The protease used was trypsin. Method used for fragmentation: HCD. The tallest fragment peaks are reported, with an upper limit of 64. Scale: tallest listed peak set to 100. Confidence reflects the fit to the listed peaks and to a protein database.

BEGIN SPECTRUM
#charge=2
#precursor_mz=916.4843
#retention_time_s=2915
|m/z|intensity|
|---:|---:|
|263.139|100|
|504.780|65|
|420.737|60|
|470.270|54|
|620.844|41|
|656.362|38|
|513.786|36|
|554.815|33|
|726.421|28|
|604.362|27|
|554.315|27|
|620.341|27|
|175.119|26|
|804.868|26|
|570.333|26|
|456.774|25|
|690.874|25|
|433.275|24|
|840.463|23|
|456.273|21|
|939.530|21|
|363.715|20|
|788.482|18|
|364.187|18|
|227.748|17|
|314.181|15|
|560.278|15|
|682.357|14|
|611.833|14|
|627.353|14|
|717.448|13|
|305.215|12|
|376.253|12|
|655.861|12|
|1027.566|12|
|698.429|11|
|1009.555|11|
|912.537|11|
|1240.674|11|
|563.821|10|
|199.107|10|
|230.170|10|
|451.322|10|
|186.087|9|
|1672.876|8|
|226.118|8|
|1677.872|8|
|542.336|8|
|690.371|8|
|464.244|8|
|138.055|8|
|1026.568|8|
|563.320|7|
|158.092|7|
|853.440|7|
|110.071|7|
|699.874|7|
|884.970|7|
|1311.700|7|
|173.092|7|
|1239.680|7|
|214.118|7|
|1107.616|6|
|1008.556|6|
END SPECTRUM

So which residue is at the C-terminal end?
Phenylalanine [F].

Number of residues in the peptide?
15 amino acid residues.

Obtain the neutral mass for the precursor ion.
That works out to 1830.954 Da: (m/z − 1.00728) × 2.

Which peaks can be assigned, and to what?
y(2) +PF = 263.139 | y(3) +T = 364.187 | b(1) +(+304.21)-Q = 433.275 | b(2) +H = 570.333 | b(3) +G = 627.353 | b(4) +V = 726.421 | b(5) +N = 840.463 | b(6) +V = 939.530 | b(7) +S = 1026.568 | b(7)++ = 513.786 | b(8)++ +V = 563.320 | b(9) +N = 1239.680 | b(9)++ = 620.341 | b(10)++ +A = 655.861 | b(7)-H2O = 1008.556 | b(7)-H2O++ = 504.780 | b(8)-H2O = 1107.616 | b(8)-H2O++ = 554.315 | b(9)-NH3++ = 611.833 | b(11)-H2O++ = 690.371 | a(2) = 542.336 | a(4) = 698.429 | int(NA-CO) = 158.092 | int(AT) = 173.092 | int(NA) = 186.087 | int(TP) = 199.107 | int(VN) = 214.118 | H immonium = 110.071 | whole tag = 305.215 | b(8)-H2O++ 13C = 554.815 | b(8)++ 13C = 563.821 | b(9)++ 13C = 620.844

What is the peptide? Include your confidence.
- (+304.21)-QHGVNVSVNASATPF [0.99]